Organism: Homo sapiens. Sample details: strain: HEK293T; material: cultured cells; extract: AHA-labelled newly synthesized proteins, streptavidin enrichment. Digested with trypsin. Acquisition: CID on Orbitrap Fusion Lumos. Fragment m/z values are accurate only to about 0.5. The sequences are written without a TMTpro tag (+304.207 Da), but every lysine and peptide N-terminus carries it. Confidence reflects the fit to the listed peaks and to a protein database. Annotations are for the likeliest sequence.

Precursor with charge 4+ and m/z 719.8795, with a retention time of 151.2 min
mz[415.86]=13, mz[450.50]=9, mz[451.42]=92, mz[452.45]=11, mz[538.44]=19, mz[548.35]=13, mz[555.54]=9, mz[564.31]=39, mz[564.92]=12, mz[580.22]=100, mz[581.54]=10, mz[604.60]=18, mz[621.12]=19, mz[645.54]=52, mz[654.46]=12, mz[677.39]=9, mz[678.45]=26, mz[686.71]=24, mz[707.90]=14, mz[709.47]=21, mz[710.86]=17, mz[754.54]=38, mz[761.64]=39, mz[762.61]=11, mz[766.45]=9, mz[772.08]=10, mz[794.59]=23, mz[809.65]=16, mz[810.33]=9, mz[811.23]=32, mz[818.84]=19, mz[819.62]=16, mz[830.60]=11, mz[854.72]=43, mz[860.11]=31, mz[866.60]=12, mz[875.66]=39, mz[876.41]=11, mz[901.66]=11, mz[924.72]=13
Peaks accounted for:
451.42	y1
452.45	y1 13C
564.31	y7²⁺
580.22	y2
604.60	b3
621.12	y8²⁺
678.45	y9²⁺
709.47	y3
710.86	b10²⁺
761.64	b11²⁺
794.59	y11²⁺
830.60	b5
860.11	y12²⁺
875.66	b13²⁺
901.66	b6
924.72	y13²⁺
Shortlist: {"AVEILAQEMMTDLPSSFEEK": "secure, 99%"}
Molecular formula: C114[13C]14H208N24[15N]4O41S2; Mass error: +1.6 ppm; Intensity explained: 55%; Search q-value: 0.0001; Measured neutral mass: 2875.489 Da